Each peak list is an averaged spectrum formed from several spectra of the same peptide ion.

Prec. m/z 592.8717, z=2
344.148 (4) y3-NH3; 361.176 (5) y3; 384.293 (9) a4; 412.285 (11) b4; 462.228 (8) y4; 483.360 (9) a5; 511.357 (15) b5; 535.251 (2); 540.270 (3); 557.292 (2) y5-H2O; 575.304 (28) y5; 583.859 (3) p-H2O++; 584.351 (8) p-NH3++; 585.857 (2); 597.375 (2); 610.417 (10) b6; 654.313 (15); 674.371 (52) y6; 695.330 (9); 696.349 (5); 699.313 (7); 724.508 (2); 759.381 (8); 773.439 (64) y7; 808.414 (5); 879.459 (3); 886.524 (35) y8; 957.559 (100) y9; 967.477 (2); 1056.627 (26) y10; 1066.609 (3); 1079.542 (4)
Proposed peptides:
- KVALVVLTGER (99%)
Elemental formula: C53H97N15O15
Explained intensity: 84%
Protein match: ATP synthase subunit gamma, chloroplastic (P0C1M0)
Protein positions: 111-121
Species: Zea mays
Order taken from the database: G9-R11

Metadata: Species of origin: Zea mays. The experiment used CID for fragmentation.